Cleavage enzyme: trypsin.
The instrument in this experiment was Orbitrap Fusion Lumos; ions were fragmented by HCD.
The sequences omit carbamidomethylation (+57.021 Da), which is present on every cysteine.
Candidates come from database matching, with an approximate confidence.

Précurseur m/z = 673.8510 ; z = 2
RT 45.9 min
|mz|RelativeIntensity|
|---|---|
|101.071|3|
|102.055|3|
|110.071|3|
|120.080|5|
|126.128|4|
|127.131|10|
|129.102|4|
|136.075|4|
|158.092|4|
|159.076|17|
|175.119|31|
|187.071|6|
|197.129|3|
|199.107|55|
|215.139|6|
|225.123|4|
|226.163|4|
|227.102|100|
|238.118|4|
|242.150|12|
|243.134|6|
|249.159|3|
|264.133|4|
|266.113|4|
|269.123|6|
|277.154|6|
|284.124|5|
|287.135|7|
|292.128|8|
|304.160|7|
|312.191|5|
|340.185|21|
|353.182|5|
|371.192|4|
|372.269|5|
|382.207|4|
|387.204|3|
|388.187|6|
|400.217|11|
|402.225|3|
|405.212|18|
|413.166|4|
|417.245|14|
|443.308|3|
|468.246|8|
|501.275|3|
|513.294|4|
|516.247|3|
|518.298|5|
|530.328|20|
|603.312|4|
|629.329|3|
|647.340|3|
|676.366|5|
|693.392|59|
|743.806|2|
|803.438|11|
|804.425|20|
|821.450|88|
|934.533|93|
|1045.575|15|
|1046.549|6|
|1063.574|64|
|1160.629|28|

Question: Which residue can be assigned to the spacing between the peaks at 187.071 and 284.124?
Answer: Here the gap is 97.053, a match for proline (P) with its residue mass of 97.053.

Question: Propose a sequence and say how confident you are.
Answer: DAPEIQYLLER, 99%

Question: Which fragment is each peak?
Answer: 101.071 -> imm(Q), 102.055 -> imm(E), 136.075 -> imm(Y), 158.092 -> y1-17, 159.076 -> a2, 175.119 -> y1, 187.071 -> b2, 199.107 -> internal PE-28, 215.139 -> internal EI-28, 225.123 -> internal EI-18, 227.102 -> internal PE, 242.150 -> internal IQ, 243.134 -> internal EI, 249.159 -> internal YL-28, 264.133 -> internal QY-28, 266.113 -> b3-18, 277.154 -> internal YL, 284.124 -> b3, 287.135 -> y2-17, 292.128 -> internal QY, 304.160 -> y2, 340.185 -> internal PEI, 353.182 -> internal EIQ-18, 371.192 -> internal EIQ, 400.217 -> y3-17, 402.225 -> y6-18^2+, 405.212 -> internal IQY, 413.166 -> b4, 417.245 -> y3, 468.246 -> internal PEIQ, 518.298 -> internal IQYL, 530.328 -> y4, 676.366 -> y5-17, 693.392 -> y5, 803.438 -> y6-18, 804.425 -> y6-17, 821.450 -> y6, 934.533 -> y7, 1046.549 -> y8-17, 1063.574 -> y8, 1160.629 -> y9

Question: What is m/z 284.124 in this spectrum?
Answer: That peak, m/z 284.124, is b3: the first 3 residues (DAP), charge 1+.